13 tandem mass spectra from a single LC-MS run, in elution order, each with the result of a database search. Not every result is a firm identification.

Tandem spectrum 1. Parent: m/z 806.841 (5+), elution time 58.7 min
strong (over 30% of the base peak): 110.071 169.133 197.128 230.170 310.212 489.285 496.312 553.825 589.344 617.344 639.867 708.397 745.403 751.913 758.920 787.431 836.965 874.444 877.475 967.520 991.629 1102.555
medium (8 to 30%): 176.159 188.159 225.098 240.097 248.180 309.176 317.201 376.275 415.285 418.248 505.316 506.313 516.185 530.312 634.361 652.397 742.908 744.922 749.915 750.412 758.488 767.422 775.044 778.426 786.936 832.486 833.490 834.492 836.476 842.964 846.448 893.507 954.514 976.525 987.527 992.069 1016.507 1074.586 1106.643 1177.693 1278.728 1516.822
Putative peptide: [TMT6plex]-STAQQELDGK[TMT6plex]PAS[Phospho]PTPVIVASHTANK[TMT6plex]EEK[TMT6plex]
Reliability: fairly confident, 90%
Could also be: [TMT6plex]-STAQQELDGK[TMT6plex]PASPT[Phospho]PVIVASHTANK[TMT6plex]EEK[TMT6plex] (doubtful, 10%)
Elemental formula: C161[13C]16H294N41[15N]4O58P
Peak assignments (first sequence): y1 = 376.28; y2 = 505.32; y3 = 634.36; y4(2+) = 496.31; y10(2+) = 786.94; y11(2+) = 836.48; b1 = 317.20; b2 = 418.25; b3 = 489.29; b4 = 617.34; b5 = 745.40; b6 = 874.44; b7 = 987.53; b8 = 1102.56; b10 = 1516.82; b10(2+) = 758.92; b12(2+) = 842.96; y9-NH3(2+) = 742.91; y10-NH3(2+) = 778.43; b10-H2O(2+) = 749.92; b10-NH3(2+) = 750.41; b13-H3PO4(2+) = 877.48; b15-H3PO4(2+) = 976.53; b15-H2O(2+) = 1016.51; b17-H3PO4(2+) = 1074.59; a4 = 589.34; a6 = 846.45; int. PV-CO = 169.13; int. PV = 197.13; int. SH = 225.10; int. PVI = 310.21; int. GK[TMT6plex] = 415.29; int. DGK[TMT6plex] = 530.31; imm(H) = 110.07; intact tag = 230.17

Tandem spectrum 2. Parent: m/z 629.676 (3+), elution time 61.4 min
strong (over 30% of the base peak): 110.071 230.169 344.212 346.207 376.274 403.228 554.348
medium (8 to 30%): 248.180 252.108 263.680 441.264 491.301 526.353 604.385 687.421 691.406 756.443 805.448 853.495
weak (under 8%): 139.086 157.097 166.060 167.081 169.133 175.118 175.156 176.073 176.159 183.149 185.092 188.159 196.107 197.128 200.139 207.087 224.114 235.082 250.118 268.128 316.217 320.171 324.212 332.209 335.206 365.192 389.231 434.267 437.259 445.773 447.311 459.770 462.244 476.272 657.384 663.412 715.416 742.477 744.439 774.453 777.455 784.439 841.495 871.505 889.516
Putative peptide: [TMT6plex]-NPIHNIPST[Phospho]LDK[TMT6plex]
Reliability: fairly confident, 85%
Could also be: [TMT6plex]-NPIHNIPS[Phospho]TLDK[TMT6plex] (doubtful, 15%)
Elemental formula: C75[13C]8H138N19[15N]2O26P
Peak assignments (first sequence): y1 = 376.27; y2 = 491.30; y3 = 604.39; b1 = 344.21; b2 = 441.26; b3 = 554.35; b4 = 691.41; b4(2+) = 346.21; b5 = 805.45; b5(2+) = 403.23; b6(2+) = 459.77; y4-H3PO4 = 687.42; y5-H3PO4 = 774.45; y6-H3PO4 = 871.51; a1 = 316.22; a3 = 526.35; a4 = 663.41; a5 = 777.46; int. PS-CO = 157.10; int. PS-H2O = 167.08; int. PS = 185.09; int. HN-CO = 224.11; int. HN = 252.11; int. IHN = 365.19; int. PIHN = 462.24; imm(H) = 110.07; intact tag = 230.17

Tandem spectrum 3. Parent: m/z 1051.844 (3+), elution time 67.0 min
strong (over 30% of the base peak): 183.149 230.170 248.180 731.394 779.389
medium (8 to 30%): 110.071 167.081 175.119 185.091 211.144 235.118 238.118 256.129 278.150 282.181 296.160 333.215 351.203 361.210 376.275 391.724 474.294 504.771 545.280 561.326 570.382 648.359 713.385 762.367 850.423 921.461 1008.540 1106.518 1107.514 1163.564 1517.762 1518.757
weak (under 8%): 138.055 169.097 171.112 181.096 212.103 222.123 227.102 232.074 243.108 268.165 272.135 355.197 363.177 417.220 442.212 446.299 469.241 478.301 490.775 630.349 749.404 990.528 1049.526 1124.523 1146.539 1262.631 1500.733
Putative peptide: [TMT6plex]-MLSSTPPT[Phospho]PIAC[Carbamidomethyl]APSAVNQAAPHQQNR
Reliability: tentative, 50%
Could also be: [TMT6plex]-MLSST[Phospho]PPTPIAC[Carbamidomethyl]APSAVNQAAPHQQNR (tentative, 50%)
Peak assignments (first sequence): y1 = 175.12; y3 = 417.22; y4 = 545.28; y6 = 779.39; y7 = 850.42; y8 = 921.46; y9 = 1049.53; y10 = 1163.56; y11 = 1262.63; y14 = 1517.76; b1 = 361.21; b2 = 474.29; b3 = 561.33; b4 = 648.36; b5 = 749.40; b8 = 1124.52; y2-NH3 = 272.14; y6-NH3 = 762.37; y10-NH3 = 1146.54; y14-NH3 = 1500.73; b4-H2O = 630.35; b5-H2O = 731.39; b8-H2O = 1106.52; a1 = 333.22; a2 = 446.30; int. PS-H2O = 167.08; int. AP = 169.10; int. AV = 171.11; int. PI-CO = 183.15; int. PS = 185.09; int. PI = 211.14; int. AC[Carbamidomethyl] = 232.07; int. PH = 235.12; int. APS-H2O = 238.12; int. NQ = 243.11; int. APS = 256.13; int. TPP-H2O = 278.15; int. PIA = 282.18; int. TPP = 296.16; int. PSAV = 355.20; int. PHQ = 363.18; int. PIAC[Carbamidomethyl] = 442.21; int. PSAVN = 469.24; imm(H) = 110.07; intact tag = 230.17; b8-H2O isotope = 1107.51; y14 isotope = 1518.76

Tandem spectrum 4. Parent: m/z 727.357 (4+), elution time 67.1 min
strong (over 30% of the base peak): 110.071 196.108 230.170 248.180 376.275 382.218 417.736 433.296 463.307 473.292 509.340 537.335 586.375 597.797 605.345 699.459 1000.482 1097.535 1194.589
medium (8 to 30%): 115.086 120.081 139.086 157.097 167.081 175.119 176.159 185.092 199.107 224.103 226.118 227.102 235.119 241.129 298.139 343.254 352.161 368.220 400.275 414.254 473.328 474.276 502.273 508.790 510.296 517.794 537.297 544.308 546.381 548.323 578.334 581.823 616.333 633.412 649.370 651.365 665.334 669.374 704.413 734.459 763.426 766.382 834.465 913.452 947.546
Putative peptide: [TMT6plex]-LGHPEALSAGTGS[Phospho]PQPPSFTYAQQR
Reliability: leaning, 75%
Could also be: [TMT6plex]-LGHPEALSAGT[Phospho]GSPQPPSFTYAQQR (doubtful, 10%); [TMT6plex]-LGHPEALS[Phospho]AGTGSPQPPSFTYAQQR (doubtful, 10%)
Peak assignments (first sequence): y1 = 175.12; y4 = 502.27; y5 = 665.33; y6 = 766.38; y7 = 913.45; y8 = 1000.48; y9 = 1097.54; y10 = 1194.59; y10(2+) = 597.80; b1 = 343.25; b2 = 400.28; b3 = 537.34; b5 = 763.43; b5(2+) = 382.22; b6 = 834.47; b6(2+) = 417.74; b7 = 947.55; b7(2+) = 474.28; b8(2+) = 517.79; b10(2+) = 581.82; b8-H2O(2+) = 508.79; b9-H2O(2+) = 544.31; a3 = 509.34; int. PS-CO = 157.10; int. PS-H2O = 167.08; int. PS = 185.09; int. PE-CO = 199.11; int. PQ = 226.12; int. PE = 227.10; int. HP = 235.12; int. PEA = 298.14; imm(H) = 110.07; imm(F) = 120.08; intact tag = 230.17

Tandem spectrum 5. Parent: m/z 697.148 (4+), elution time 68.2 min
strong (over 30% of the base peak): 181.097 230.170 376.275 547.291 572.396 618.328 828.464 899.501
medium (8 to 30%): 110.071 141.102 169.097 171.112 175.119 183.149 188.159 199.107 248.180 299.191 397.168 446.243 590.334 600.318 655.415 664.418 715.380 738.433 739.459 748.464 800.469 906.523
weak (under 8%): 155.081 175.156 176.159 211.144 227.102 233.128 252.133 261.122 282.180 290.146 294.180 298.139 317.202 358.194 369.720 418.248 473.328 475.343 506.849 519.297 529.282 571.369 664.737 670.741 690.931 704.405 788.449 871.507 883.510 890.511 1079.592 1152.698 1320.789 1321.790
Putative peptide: [TMT6plex]-SETAPLAPTIPAPAEK[TMT6plex]T[Phospho]PVK[TMT6plex]
Reliability: confident, 99%
Could also be: none
Elemental formula: C115[13C]12H213N25[15N]3O38P
Peak assignments: y1 = 376.28; y2 = 475.34; y3 = 572.40; y8(2+) = 704.41; y10(2+) = 788.45; b1 = 317.20; b2 = 446.24; b3 = 547.29; b4 = 618.33; b5 = 715.38; b6 = 828.46; b7 = 899.50; y5-H3PO4(2+) = 506.85; y6-H3PO4(2+) = 571.37; y8-H3PO4(2+) = 655.42; y9-H3PO4(2+) = 690.93; y10-H3PO4(2+) = 739.46; b3-H2O = 529.28; b4-H2O = 600.32; b9-H2O = 1079.59; a2 = 418.25; a3 = 519.30; a4 = 590.33; a6 = 800.47; a7 = 871.51; int. AP-CO = 141.10; int. AP = 169.10; int. PT-CO = 171.11; int. PT-H2O = 181.10; int. PL-CO = 183.15; int. PT = 199.11; int. PL = 211.14; int. APL = 282.18; int. PAE = 298.14; intact tag = 230.17

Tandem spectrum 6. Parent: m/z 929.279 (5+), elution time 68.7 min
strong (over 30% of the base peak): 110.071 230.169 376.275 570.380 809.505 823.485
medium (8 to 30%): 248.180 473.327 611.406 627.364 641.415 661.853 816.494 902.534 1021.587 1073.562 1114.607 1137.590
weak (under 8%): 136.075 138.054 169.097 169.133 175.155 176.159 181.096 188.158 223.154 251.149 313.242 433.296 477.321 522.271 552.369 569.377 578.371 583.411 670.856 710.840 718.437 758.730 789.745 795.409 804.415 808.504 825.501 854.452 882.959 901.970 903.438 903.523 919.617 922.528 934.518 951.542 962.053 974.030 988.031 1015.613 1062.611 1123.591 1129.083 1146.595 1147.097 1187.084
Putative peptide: [TMT6plex]-LS[Phospho]RGSIDREDGS[Phospho]LQGPIGNQHIYQPVGK[TMT6plex]PDPAAPPK[TMT6plex]
Reliability: tentative, 40%
Could also be: [TMT6plex]-LSRGS[Phospho]IDREDGS[Phospho]LQGPIGNQHIYQPVGK[TMT6plex]PDPAAPPK[TMT6plex] (doubtful, 30%); [TMT6plex]-LS[Phospho]RGS[Phospho]IDREDGSLQGPIGNQHIYQPVGK[TMT6plex]PDPAAPPK[TMT6plex] (doubtful, 15%)
Peak assignments (first sequence): y1 = 376.28; y2 = 473.33; y3 = 570.38; y4 = 641.42; y6 = 809.51; y8 = 1021.59; y10(2+) = 718.44; y12(2+) = 816.49; y14(2+) = 962.05; y3-H2O = 552.37; b10-H3PO4(2+) = 670.86; b10-H2O(2+) = 710.84; b14-H3PO4(2+) = 903.44; int. PA = 169.10; int. HI-CO = 223.15; int. HI = 251.15; int. PVGK[TMT6plex] = 611.41; int. GK[TMT6plex]PD = 627.36; int. PVGK[TMT6plex]PD = 823.49; imm(H) = 110.07; imm(Y) = 136.08; intact tag = 230.17

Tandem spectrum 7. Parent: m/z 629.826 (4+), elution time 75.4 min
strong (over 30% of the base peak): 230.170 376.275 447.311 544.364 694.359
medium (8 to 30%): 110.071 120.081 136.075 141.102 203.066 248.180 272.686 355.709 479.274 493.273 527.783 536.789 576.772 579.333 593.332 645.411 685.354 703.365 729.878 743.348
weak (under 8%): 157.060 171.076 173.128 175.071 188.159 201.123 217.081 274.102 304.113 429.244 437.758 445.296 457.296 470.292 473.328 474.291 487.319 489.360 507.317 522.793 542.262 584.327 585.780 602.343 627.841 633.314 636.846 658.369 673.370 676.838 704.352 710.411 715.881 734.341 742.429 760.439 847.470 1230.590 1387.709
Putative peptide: [TMT6plex]-TRPGS[Phospho]FQSLSDALSDTPAK[TMT6plex]
Reliability: confident, 99%
Could also be: none
Elemental formula: C100[13C]8H177N26[15N]2O38P
Peak assignments: y1 = 376.28; y2 = 447.31; y3 = 544.36; y3(2+) = 272.69; y4 = 645.41; y5 = 760.44; y6 = 847.47; b2 = 487.32; b7(2+) = 542.26; b8(2+) = 585.78; b11(2+) = 743.35; y5-H2O = 742.43; b2-NH3 = 470.29; b5-H3PO4 = 710.41; b5-H3PO4(2+) = 355.71; b6-H3PO4(2+) = 429.24; b7-H3PO4(2+) = 493.27; b8-H3PO4(2+) = 536.79; b8-H2O(2+) = 576.77; b9-H3PO4(2+) = 593.33; b9-H2O(2+) = 633.31; b10-H3PO4(2+) = 636.85; b11-H3PO4 = 1387.71; b11-H3PO4(2+) = 694.36; b11-H2O(2+) = 734.34; b12-H3PO4(2+) = 729.88; int. SL-CO = 173.13; int. SD-CO = 175.07; int. SL = 201.12; int. SD = 203.07; int. DT = 217.08; int. SDA = 274.10; int. SDT = 304.11; imm(F) = 120.08; intact tag = 230.17

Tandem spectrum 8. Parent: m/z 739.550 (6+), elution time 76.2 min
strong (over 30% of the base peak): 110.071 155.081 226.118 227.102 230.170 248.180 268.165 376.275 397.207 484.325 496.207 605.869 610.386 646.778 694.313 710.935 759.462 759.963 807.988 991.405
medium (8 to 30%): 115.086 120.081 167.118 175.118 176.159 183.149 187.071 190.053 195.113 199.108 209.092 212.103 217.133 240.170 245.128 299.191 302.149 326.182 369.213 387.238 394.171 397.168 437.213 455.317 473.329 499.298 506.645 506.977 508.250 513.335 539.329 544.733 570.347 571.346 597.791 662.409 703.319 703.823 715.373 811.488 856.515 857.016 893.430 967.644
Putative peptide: [TMT6plex]-S[Phospho]PSHSGEPFGLPGLEPEPGGPQAGEPPPPLAGDK[TMT6plex]PHK[TMT6plex]
Reliability: fairly confident, 85%
Could also be: none
Elemental formula: C188[13C]12H307N47[15N]3O61P
Peak assignments: y1 = 376.28; y2 = 513.34; y3 = 610.39; y4 = 967.64; y4(2+) = 484.33; y6(2+) = 570.35; y7(2+) = 605.87; y8(2+) = 662.41; y9(2+) = 710.94; y10(2+) = 759.46; y10(3+) = 506.65; y11(2+) = 807.99; y12(2+) = 856.52; y12(3+) = 571.35; b1 = 397.17; b7 = 991.41; b7(2+) = 496.21; b8(2+) = 544.73; b10(2+) = 646.78; b11(2+) = 703.32; b5-H2O(2+) = 394.17; b7-H3PO4 = 893.43; b10-H3PO4(2+) = 597.79; b11-H2O(2+) = 694.31; int. PG = 155.08; int. PP-CO = 167.12; int. GE = 187.07; int. PP = 195.11; int. EP-CO = 199.11; int. EP-H2O = 209.09; int. PGG = 212.10; int. PF-CO = 217.13; int. PQ = 226.12; int. EP = 227.10; int. PF = 245.13; int. GLP = 268.17; int. PFG = 302.15; int. PGLE = 397.21; int. PGGPQ = 437.21; int. K[TMT6plex]P = 455.32; int. PGGPQA = 508.25; int. PLAGDK[TMT6plex] = 811.49; imm(H) = 110.07; imm(F) = 120.08; intact tag = 230.17; y10(3+) isotope = 506.98; b11(2+) isotope = 703.82; y10(2+) isotope = 759.96; y12(2+) isotope = 857.02

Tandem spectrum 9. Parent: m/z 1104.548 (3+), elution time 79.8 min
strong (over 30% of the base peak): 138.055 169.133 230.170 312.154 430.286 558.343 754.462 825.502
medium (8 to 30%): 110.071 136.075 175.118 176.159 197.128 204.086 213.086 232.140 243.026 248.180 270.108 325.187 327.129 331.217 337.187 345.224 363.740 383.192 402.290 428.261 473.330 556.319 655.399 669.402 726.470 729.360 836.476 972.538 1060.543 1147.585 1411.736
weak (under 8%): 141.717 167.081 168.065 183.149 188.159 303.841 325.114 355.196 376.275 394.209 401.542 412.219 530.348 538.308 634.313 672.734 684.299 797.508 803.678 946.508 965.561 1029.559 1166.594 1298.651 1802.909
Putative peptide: [TMT6plex]-TVQPVAM[Oxidation]GPDGLPVDASSVSNNYIQT[Phospho]LGR
Reliability: confident, 99%
Could also be: none
Elemental formula: C136[13C]4H229N37[15N]O50PS
Peak assignments: y1 = 175.12; y2 = 232.14; y3 = 345.22; b1 = 331.22; b2 = 430.29; b3 = 558.34; b4 = 655.40; b5 = 754.46; b6 = 825.50; b7 = 972.54; b8 = 1029.56; b11 = 1298.65; b12 = 1411.74; y4-H3PO4 = 428.26; y5-H3PO4 = 556.32; y6-H3PO4 = 669.40; y8-H3PO4 = 946.51; y9-H3PO4 = 1060.54; y10-H3PO4 = 1147.59; y17-H3PO4 = 1802.91; b8-CH4SO = 965.56; a2 = 402.29; a3 = 530.35; a5 = 726.47; a6 = 797.51; int. PV-CO = 169.13; int. PV = 197.13; int. PD = 213.09; int. GPD = 270.11; int. PVD = 312.15; int. VQP = 325.19; int. GPDG = 327.13; int. PDGL = 383.19; imm(Y) = 136.08; intact tag = 230.17

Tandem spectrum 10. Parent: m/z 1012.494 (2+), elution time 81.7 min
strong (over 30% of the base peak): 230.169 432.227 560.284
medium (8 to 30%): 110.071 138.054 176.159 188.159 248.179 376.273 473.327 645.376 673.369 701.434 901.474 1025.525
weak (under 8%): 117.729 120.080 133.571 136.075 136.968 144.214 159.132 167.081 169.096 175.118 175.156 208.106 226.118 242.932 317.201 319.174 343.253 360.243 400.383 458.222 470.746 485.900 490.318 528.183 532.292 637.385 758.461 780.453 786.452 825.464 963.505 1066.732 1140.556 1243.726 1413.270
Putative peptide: [TMT6plex]-SDQLLDMS[Phospho]STFNK[TMT6plex]
Reliability: fairly confident, 95%
Could also be: none
Elemental formula: C78[13C]8H141N18[15N]2O31PS
Peak assignments: y1 = 376.27; y2 = 490.32; y3 = 637.39; y5 = 825.46; b1 = 317.20; b2 = 432.23; b3 = 560.28; b4 = 673.37; b5 = 786.45; b6 = 901.47; y7-H3PO4 = 1025.53; y8-H3PO4 = 1140.56; a3 = 532.29; a4 = 645.38; a5 = 758.46; precursor-H3PO4(2+) = 963.51; imm(F) = 120.08; intact tag = 230.17

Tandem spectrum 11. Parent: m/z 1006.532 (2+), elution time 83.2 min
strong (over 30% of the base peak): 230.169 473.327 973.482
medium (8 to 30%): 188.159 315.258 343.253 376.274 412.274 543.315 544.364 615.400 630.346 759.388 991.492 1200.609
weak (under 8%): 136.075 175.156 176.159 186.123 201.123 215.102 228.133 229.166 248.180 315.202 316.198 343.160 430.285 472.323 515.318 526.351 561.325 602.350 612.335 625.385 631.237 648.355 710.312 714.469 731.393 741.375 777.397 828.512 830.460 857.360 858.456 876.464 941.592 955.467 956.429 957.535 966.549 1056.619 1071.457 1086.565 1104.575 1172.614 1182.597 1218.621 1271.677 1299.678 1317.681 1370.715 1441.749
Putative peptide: [TMT6plex]-ISMS[Phospho]EVDLNVAAPK[TMT6plex]
Reliability: fairly confident, 90%
Could also be: [TMT6plex]-IS[Phospho]MSEVDLNVAAPK[TMT6plex] (doubtful, 10%)
Elemental formula: C79[13C]8H149N18[15N]2O29PS
Peak assignments (first sequence): y1 = 376.27; y2 = 473.33; y3 = 544.36; y4 = 615.40; y5 = 714.47; y6 = 828.51; y7 = 941.59; y8 = 1056.62; b1 = 343.25; b2 = 430.29; b3 = 561.33; b5 = 857.36; b6 = 956.43; b7 = 1071.46; y3-H2O = 526.35; b2-H2O = 412.27; b3-H2O = 543.32; b4-H3PO4 = 630.35; b4-H2O = 710.31; b5-H3PO4 = 759.39; b6-H3PO4 = 858.46; b7-H3PO4 = 973.48; b8-H3PO4 = 1086.57; b9-H3PO4 = 1200.61; b10-H3PO4 = 1299.68; b11-H3PO4 = 1370.72; b12-H3PO4 = 1441.75; a1 = 315.26; precursor-H3PO4(2+) = 957.54; int. VD = 215.10; int. LN = 228.13; int. DLN = 343.16; intact tag = 230.17

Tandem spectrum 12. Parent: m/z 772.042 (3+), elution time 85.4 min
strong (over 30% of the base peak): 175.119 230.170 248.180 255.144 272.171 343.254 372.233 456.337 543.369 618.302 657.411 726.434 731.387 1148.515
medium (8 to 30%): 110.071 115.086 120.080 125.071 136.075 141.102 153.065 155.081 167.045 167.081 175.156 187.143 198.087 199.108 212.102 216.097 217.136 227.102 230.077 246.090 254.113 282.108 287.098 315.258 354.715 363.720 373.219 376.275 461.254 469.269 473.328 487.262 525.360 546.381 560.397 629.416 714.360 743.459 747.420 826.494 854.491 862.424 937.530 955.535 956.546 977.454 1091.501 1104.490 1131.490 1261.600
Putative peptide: [TMT6plex]-LLSNS[Phospho]QTLGNDMLMNTPR
Reliability: confident, 98%
Could also be: none
Elemental formula: C90[13C]4H162N26[15N]O34PS2
Peak assignments: y1 = 175.12; y2 = 272.17; y3 = 373.22; y4 = 487.26; y5 = 618.30; y6 = 731.39; y7 = 862.42; y8 = 977.45; y9 = 1091.50; y10 = 1148.52; y11 = 1261.60; b1 = 343.25; b2 = 456.34; b3 = 543.37; b4 = 657.41; y2-NH3 = 255.14; y6-NH3 = 714.36; y10-NH3 = 1131.49; b3-H2O = 525.36; b5-H3PO4 = 726.43; b6-H3PO4 = 854.49; b7-H3PO4 = 955.54; a1 = 315.26; a4 = 629.42; int. NT-H2O = 198.09; int. TP = 199.11; int. NT = 216.10; int. ND = 230.08; int. MN = 246.09; int. GND = 287.10; intact tag = 230.17; b7-H3PO4 isotope = 956.55

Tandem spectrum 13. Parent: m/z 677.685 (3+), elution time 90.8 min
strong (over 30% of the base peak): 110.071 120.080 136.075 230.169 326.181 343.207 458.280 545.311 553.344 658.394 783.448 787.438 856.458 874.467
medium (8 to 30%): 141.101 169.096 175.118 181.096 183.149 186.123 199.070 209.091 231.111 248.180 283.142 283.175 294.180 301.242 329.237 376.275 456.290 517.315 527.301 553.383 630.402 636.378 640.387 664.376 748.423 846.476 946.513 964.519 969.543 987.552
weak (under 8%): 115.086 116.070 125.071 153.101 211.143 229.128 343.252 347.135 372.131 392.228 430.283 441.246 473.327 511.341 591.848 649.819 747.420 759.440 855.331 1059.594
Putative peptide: [TMT6plex]-VESLESLYFT[Phospho]PIPAR
Reliability: confident, 99%
Could also be: none
Elemental formula: C88[13C]4H145N19[15N]O29P
Peak assignments: y1 = 175.12; y3 = 343.21; y4 = 456.29; y5 = 553.34; b1 = 329.24; b2 = 458.28; b3 = 545.31; b4 = 658.39; b5 = 787.44; b6 = 874.47; b7 = 987.55; y2-NH3 = 229.13; y3-NH3 = 326.18; y6-H3PO4 = 636.38; y7-H3PO4 = 783.45; y7-H3PO4(2+) = 392.23; y8-H3PO4 = 946.51; y9-H3PO4 = 1059.59; b3-H2O = 527.30; b4-H2O = 640.39; b6-H2O = 856.46; b7-H2O = 969.54; a1 = 301.24; a2 = 430.28; a3 = 517.32; a4 = 630.40; a5 = 759.44; a6 = 846.48; int. PA-CO = 141.10; int. PA = 169.10; int. PI-CO = 183.15; int. PI = 211.14; imm(F) = 120.08; imm(Y) = 136.08; intact tag = 230.17

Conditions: Species of origin: Homo sapiens. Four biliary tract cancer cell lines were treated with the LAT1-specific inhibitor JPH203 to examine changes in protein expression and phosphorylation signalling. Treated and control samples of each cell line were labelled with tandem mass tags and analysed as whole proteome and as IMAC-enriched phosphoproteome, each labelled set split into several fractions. Proteolytic enzyme: trypsin. Spectrometer: Q Exactive.